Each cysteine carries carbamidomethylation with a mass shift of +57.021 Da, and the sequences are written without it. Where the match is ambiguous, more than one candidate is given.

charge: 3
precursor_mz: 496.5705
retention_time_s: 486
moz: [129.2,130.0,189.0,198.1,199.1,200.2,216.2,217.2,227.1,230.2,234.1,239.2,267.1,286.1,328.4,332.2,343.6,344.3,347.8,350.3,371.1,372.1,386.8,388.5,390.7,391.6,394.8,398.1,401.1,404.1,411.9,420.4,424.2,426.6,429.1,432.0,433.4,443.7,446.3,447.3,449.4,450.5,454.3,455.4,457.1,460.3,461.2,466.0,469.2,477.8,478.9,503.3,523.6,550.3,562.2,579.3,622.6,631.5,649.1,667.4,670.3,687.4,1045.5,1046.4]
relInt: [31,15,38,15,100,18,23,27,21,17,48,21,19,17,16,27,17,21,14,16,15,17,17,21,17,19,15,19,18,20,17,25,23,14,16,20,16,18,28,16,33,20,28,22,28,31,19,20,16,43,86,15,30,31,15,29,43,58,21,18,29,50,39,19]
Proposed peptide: IISEDNEHTSQSK - 99%
Calculated mass: 1486.6900 Da | Precursor error: -0.2 ppm | Matched intensity: 35% | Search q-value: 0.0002 | From protein: Ribosome-recycling factor (frr, P57328) | Location: 147-159 | Order taken from the database: S3-E4, N6-E7, S10-Q11, S12-K13
Assignments: y2 (234.1); y4 (449.4); y5 (550.3); y6 (687.4); y8++ (466.0); y9 (1045.5); y9++ (523.6); y11++ (631.5); b2 (227.1); b7++ (401.1); y1-H2O (129.2); y2-NH3 (217.2); y6-NH3 (670.3); a2 (199.1); y6++ or y3-H2O (344.3); y9 iso1 (1046.4)

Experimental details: Species sampled: Buchnera aphidicola str. APS (Acyrthosiphon pisum). Conditions of this sample: strain: APS (symbiont of Acyrthosiphon pisum); material: Buchnera cells isolated from pea aphids; host: Acyrthosiphon pisum line LSR1, 4th instar. Proteolysis was carried out with trypsin. The peptides were measured on Orbitrap Fusion. The fragment scans are low resolution (about ±0.5 m/z).